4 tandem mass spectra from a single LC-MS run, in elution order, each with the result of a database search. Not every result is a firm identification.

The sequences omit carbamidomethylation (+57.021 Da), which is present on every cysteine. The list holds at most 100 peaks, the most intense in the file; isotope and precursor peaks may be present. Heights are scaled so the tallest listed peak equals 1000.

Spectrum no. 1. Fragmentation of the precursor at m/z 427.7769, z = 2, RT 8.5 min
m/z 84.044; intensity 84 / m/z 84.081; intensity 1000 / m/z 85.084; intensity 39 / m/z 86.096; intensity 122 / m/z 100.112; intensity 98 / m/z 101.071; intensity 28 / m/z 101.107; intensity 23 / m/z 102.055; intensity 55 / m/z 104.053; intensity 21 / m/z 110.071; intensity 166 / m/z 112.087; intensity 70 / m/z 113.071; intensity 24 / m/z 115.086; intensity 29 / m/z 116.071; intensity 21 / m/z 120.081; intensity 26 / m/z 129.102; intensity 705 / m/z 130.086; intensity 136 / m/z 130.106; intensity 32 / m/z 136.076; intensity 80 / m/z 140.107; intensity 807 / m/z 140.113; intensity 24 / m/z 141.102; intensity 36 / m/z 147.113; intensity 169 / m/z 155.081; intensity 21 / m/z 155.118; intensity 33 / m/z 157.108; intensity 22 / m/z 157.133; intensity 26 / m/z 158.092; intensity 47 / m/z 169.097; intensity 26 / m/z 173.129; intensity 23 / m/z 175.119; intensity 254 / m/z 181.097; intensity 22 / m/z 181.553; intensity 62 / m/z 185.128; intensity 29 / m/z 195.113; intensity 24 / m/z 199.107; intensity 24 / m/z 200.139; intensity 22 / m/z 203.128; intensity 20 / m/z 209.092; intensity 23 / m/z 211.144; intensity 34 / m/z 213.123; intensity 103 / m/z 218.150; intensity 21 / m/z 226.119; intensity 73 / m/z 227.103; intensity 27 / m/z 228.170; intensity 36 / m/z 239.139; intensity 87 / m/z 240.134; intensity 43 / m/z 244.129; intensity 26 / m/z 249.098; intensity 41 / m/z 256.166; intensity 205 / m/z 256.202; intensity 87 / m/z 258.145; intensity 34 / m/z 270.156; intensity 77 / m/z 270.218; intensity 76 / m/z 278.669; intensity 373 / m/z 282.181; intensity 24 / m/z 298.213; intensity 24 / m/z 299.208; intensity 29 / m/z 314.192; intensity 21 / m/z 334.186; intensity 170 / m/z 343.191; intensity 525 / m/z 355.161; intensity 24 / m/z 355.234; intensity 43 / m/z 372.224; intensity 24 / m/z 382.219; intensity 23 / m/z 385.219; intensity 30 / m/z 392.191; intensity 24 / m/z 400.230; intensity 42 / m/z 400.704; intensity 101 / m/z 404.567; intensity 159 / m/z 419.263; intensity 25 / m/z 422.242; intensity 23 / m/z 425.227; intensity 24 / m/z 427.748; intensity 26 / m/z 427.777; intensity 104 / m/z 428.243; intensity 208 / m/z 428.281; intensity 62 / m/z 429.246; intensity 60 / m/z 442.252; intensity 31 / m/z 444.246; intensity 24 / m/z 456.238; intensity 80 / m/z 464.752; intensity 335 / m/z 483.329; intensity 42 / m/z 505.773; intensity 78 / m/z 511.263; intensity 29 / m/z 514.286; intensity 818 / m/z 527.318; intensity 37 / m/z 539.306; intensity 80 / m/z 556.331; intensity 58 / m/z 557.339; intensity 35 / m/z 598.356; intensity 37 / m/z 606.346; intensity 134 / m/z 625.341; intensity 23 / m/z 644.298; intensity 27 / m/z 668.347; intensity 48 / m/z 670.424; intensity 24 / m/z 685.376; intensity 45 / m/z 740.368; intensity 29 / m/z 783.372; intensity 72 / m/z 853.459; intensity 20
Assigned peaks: no assignments
First choice: none found
Measured neutral mass: 853.539 Da

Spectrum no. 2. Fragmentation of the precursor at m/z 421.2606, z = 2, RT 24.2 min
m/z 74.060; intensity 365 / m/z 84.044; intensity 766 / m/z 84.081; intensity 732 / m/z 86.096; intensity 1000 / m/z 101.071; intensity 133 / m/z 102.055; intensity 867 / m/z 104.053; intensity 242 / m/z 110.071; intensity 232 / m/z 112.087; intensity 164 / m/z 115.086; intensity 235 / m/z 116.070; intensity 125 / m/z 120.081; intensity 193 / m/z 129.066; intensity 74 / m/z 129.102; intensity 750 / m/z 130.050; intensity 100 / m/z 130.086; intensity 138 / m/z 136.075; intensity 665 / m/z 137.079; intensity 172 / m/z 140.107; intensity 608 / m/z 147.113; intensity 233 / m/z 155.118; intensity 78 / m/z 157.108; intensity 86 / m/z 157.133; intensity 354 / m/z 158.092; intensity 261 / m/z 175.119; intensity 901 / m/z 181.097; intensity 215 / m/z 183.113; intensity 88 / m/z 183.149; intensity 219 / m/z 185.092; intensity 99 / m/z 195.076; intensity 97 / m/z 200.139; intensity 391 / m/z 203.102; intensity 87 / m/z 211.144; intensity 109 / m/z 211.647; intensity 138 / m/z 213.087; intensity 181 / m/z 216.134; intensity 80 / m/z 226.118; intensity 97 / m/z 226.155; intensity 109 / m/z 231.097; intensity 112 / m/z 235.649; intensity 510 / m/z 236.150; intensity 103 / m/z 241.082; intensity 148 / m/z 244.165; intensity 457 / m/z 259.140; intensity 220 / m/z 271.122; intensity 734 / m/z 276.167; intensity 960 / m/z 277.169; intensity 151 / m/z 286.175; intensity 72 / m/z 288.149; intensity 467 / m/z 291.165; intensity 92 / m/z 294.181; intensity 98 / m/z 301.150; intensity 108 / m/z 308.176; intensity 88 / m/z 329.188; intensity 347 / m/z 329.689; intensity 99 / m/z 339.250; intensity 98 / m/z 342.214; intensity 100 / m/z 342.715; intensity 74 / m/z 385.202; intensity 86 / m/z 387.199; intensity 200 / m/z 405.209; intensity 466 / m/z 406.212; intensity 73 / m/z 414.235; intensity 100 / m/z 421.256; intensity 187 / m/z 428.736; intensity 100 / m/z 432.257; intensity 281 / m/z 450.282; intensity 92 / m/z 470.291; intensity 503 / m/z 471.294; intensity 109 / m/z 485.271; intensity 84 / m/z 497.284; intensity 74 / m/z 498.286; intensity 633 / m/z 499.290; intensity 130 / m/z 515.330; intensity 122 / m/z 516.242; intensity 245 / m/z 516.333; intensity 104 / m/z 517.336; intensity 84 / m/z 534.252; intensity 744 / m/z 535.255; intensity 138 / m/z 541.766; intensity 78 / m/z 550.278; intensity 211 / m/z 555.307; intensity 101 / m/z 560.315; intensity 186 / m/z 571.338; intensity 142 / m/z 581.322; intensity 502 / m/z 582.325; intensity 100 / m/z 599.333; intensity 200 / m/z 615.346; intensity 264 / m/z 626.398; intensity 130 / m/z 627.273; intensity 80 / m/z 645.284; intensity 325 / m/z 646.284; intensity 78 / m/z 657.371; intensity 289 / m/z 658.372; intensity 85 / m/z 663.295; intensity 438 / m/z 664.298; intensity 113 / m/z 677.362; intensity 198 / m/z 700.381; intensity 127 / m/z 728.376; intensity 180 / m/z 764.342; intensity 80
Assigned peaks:
- y1+ +K, 147.113
- y2+ +P, 244.165
- b2+ +K(prop)T, 286.175
- b3+ +Q, 414.235
- b4+ +A, 485.271
- y1-H2O+, 129.102
- y1-NH3+, 130.086
- y2-H2O+, 226.155
- b5-NH3++, 291.165
- a1+, 157.133
- immonium T, 74.060
- immonium Q-NH3, 84.044
- immonium K-NH3, 84.081
- immonium L/I, 86.096
- immonium Q, 101.071
First choice: K(prop)TQALPK [toss-up, 40%]
Measured neutral mass: 840.507 Da

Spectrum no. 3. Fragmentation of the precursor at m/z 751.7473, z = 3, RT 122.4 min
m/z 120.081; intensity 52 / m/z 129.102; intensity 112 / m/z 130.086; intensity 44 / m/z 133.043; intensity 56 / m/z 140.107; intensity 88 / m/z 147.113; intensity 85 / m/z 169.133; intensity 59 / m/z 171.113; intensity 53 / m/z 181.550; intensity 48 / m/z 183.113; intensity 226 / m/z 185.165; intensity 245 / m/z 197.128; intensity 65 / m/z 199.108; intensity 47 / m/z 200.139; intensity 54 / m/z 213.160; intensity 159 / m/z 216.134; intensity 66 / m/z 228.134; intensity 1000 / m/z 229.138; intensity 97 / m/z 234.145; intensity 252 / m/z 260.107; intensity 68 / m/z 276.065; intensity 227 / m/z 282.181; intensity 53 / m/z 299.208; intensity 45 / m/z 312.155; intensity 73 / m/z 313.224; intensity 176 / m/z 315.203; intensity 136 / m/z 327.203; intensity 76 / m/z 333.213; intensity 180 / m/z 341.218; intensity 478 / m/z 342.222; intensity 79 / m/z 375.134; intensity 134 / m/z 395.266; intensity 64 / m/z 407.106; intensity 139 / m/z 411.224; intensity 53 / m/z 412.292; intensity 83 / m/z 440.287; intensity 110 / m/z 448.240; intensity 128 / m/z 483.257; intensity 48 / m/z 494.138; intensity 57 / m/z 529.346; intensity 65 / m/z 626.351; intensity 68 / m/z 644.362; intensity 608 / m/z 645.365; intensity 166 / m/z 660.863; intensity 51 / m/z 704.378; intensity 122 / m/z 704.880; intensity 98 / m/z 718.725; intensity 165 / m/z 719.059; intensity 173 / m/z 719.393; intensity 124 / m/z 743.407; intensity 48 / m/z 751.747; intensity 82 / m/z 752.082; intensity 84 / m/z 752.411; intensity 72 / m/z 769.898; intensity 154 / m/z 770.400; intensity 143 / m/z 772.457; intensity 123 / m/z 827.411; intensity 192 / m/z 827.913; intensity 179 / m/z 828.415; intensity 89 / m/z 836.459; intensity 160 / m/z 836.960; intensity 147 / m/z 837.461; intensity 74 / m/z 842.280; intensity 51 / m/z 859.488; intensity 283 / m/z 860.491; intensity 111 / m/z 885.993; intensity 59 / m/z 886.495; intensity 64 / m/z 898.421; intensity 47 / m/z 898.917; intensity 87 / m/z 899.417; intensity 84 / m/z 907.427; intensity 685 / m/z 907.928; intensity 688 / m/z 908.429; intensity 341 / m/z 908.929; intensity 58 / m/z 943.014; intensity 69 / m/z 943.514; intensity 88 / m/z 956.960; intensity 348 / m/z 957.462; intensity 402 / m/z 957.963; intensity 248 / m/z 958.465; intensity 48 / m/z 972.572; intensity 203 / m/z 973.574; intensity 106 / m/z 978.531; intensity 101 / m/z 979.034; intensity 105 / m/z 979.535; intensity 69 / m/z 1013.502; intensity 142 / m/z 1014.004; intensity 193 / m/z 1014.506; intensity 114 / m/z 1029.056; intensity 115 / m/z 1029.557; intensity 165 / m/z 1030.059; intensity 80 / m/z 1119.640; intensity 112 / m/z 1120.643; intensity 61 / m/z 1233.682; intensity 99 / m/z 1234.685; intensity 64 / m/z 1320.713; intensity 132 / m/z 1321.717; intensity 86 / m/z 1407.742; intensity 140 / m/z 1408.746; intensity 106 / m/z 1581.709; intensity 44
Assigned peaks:
- y1+ +K, 147.113
- y3+ +PA, 315.203
- y12++, 743.407
- y14++ +SV, 836.459
- y15++ +V, 885.993
- y16++ +N, 943.014
- y17++ +A, 978.531
- y18++ +T, 1029.056
- y19+++ +P, 718.725
- b2+ +VP, 197.128
- b5+ +TAN, 483.257
- y1-H2O+, 129.102
- y1-NH3+, 130.086
- y2-H2O+, 200.139
- a2+, 169.133
- p+++, 751.747
- immonium C(cam), 133.043
- y19+++ 13C, 719.059
- y19+++ 13C2, 719.393
- p+++ 13C, 752.082
- p+++ 13C2, 752.411
- y14++ 13C, 836.960
- y14++ 13C2, 837.461
- y15++ 13C, 886.495
- y16++ 13C, 943.514
- y17++ 13C, 979.034
- y17++ 13C2, 979.535
- y18++ 13C, 1029.557
- y18++ 13C2, 1030.059
First choice: VPTANVSVVDLTCRLEK(prop)PAK [toss-up, 40%]
Measured neutral mass: 2252.220 Da

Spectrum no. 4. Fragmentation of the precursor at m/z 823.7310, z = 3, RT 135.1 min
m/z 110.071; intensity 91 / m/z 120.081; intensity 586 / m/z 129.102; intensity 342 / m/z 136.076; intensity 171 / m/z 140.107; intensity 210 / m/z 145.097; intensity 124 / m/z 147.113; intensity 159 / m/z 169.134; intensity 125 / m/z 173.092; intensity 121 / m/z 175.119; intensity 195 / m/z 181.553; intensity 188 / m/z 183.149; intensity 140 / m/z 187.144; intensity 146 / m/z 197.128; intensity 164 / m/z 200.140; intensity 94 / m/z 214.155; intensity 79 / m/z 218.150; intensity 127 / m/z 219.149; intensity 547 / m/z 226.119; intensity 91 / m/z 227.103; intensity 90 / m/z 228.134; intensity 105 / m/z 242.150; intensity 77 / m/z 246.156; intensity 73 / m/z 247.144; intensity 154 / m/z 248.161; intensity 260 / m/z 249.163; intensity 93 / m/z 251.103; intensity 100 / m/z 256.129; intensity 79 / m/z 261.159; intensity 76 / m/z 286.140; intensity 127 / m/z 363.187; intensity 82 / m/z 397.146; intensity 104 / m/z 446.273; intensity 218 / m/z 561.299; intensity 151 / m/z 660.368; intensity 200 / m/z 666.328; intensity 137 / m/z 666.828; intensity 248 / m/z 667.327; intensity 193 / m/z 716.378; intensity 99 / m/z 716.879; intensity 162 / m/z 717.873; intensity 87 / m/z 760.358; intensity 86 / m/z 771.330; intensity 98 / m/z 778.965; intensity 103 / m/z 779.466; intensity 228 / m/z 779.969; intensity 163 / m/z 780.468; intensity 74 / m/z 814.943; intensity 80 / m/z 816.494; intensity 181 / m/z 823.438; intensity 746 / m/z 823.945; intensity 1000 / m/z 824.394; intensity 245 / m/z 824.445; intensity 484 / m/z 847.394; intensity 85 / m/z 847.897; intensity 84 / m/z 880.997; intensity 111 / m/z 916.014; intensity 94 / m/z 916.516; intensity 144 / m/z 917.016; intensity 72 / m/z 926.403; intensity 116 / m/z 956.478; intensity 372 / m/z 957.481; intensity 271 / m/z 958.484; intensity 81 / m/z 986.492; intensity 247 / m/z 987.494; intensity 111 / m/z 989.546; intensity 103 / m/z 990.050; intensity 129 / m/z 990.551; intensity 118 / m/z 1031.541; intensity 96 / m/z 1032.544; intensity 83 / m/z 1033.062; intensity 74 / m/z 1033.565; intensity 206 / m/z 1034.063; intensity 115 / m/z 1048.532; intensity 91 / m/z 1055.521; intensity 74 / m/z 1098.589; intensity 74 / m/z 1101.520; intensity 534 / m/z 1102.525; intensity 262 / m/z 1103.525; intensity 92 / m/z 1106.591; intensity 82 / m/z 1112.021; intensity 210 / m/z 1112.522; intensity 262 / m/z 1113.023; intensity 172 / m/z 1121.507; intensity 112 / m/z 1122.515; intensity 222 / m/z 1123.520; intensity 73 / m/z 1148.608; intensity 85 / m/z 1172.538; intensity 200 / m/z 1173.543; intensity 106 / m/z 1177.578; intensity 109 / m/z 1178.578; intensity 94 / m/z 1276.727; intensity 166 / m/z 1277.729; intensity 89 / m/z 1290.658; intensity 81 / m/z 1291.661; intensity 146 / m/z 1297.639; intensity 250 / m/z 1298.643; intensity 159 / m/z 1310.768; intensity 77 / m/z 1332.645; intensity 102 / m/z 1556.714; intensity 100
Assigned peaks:
- y1+ +R, 175.119
- y4+ +TAV, 446.273
- y5+ +D, 561.299
- y6+ +V, 660.368
- y8+ +YY, 986.492
- y9+ +N(deam), 1101.520
- y11+ +PV, 1297.639
- y14+ +SGD, 1556.714
- y15++ +H, 847.394
- y20++, 1112.021
- b2+ +FV, 247.144
- b11+, 1172.538
- a2+, 219.149
- internal DGL, 286.140
- internal HSGD, 397.146
- immonium H, 110.071
- immonium F, 120.081
- immonium Y, 136.076
- y15++ 13C, 847.897
- y8+ 13C, 987.494
- y9+ 13C, 1102.525
- y9+ 13C2, 1103.525
- y20++ 13C, 1112.522
- y20++ 13C2, 1113.023
- b11+ 13C, 1173.543
- y11+ 13C, 1298.643
First choice: FVDGLMIHSGDPVN(deam)YYVDTAVR [very likely, 90%]
Taxon: Homo sapiens | Measured neutral mass: 2468.171 Da

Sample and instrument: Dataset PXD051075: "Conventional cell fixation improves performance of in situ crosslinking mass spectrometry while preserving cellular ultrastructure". The study's record names Escherichia coli and Homo sapiens. Conditions of this sample: strain: A549; material: cells; treatment: no fixation; dose: 1 mM labeling reagent; time: 30 min labeling; medium: Ham's F-12K with 10% FBS. The sample was digested using trypsin. MS instrument: Orbitrap Eclipse | fragmentation: HCD.